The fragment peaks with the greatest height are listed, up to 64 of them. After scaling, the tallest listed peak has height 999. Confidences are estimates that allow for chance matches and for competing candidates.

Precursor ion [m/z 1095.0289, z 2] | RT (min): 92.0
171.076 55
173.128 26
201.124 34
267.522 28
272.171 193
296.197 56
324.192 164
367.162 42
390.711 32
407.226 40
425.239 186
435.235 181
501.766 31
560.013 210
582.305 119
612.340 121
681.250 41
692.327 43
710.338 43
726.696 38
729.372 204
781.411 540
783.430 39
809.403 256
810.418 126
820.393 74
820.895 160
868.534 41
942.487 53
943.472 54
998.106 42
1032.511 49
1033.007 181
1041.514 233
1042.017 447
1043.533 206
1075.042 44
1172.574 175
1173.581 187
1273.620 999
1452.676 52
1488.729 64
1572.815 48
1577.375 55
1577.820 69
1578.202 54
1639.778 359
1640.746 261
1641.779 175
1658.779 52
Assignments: 272.171 [y2 +PR], 435.235 [y3 +Y], 582.305 [y4 +F], 729.372 [y5 +F], 942.487 [y7 +NV], 1043.533 [y8 +T], 1172.574 [y9 +E], 1273.620 [y10 +T], 171.076 [b1 +[+42.0106]-Q], 1173.581 [y9 13C]
What it could be:
- [+42.0106]-QLVTSMDVTETNVFFYPR (secure, 99%)
PTMs: acetylation on the N-terminus | Calculated monoisotopic mass: 2188.0511 Da | Bonds covered: 9 of 17 | Source protein: Protein transport protein Sec24C (SEC24C, P53992) | Location: 933-950 | Neutral mass: 2188.043 Da | Stretches of unproven order: L2-V8, N12-V13, P17-R18

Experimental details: Organism of origin: Homo sapiens. The sample: strain: NB4; material: cells; medium: RPMI-1640; method: label-free nanoLC-MS/MS, Q Exactive, Top10 HCD. The enzyme used for digestion was trypsin. Fragmentation technique: HCD.